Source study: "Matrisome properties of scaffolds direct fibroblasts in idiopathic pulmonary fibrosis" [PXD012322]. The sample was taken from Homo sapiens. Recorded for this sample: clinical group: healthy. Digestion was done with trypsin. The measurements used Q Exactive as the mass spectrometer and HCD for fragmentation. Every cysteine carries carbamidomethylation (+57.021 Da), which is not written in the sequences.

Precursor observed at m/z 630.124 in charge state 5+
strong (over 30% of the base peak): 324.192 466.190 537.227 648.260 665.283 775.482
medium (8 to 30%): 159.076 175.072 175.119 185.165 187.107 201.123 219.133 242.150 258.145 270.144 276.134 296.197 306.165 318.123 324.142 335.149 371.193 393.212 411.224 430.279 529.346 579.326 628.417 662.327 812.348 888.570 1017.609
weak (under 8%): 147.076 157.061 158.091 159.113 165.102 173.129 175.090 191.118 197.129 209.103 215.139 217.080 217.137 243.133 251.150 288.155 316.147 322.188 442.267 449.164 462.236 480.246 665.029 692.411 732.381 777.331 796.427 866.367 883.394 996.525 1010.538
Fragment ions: y1 +R 175.12; y2 +C 335.15; y3 +M 466.19; y4 +A 537.23; y5 +Q 665.28; y6 +F 812.35; y7 +A 883.39; b2 +TG 159.08; b3 +V 258.15; b5 +LA 442.27; b6 +H 579.33; b7 +L 692.41; b13^2+ 732.38; b14^2+ +K 796.43; b18^2+ 1010.54; y1-NH3 158.09; y2-NH3 318.12; y3-NH3 449.16; y5-NH3 648.26; y7-NH3 866.37; internal IT-H2O 197.13; internal AH 209.10; internal IT 215.14; internal TD 217.08; internal LE 243.13; internal HL 251.15; internal FQ 276.13; internal TDV 316.15; internal LAH 322.19
Candidate peptides: {"TGVLAHLEEERDLKITDVIMAFQAMCR": "99%"}
Modified residues: only the fixed ones; Calculated monoisotopic mass: 3145.5722 Da; Intensity explained: 52%; Cleavages seen: 15 of 26; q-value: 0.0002; Source protein: Myosin-11 (MYH11, P35749); Residues: 772-798; Protein's organism: Homo sapiens; Order not fixed by the main ion series: T1-G2, L4-A5, E8-L13, I15-V18, I19-M20
Apparently also in the isolation window: AGIEIFVVVVGR (2+), giving b3 242.15; b4 371.19; y4 430.28; y5 529.35; y6 628.42; y7 775.48; y8 888.57; y9 1017.61